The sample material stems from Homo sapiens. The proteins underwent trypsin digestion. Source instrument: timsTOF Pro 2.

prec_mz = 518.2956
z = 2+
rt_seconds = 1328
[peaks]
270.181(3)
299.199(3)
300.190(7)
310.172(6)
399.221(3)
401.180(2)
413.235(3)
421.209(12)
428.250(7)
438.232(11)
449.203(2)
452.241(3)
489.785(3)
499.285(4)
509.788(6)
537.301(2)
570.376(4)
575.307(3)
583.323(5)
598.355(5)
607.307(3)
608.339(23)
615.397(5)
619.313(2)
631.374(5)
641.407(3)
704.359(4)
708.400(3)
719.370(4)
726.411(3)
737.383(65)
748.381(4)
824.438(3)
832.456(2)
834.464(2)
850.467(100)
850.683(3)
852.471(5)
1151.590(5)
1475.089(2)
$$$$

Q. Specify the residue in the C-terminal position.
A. K = lysine.

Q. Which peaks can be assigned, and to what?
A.
| m/z | ion |
|---|---|
| 310.17 | y(2) +YK |
| 438.23 | y(3) +Q |
| 537.30 | y(4) +V |
| 608.34 | y(5) +A |
| 737.38 | y(6) +E |
| 850.47 | y(7) +L |
| 489.79 | y(8)^2+ +K |
| 428.25 | b(4) |
| 499.29 | b(5) +A |
| 598.36 | b(6) +V |
| 726.41 | b(7) +Q |
| 421.21 | y(3)-NH3 |
| 719.37 | y(6)-H2O |
| 832.46 | y(7)-H2O |
| 708.40 | b(7)-H2O |
| 509.79 | prec-NH3^2+ |

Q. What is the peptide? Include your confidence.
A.
- GKLEAVQYK - very strong, 99%

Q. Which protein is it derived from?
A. Cystatin-A (CSTA, P01040), residues 36 to 44.

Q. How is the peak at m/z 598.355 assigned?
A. The signal at m/z 598.355 corresponds to b(6), namely the first 6 residues (GKLEAV), charge 1+.

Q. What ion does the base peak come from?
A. The ion observed at m/z 850.467 is y(7). It represents the last 7 residues (LEAVQYK), charge 1+.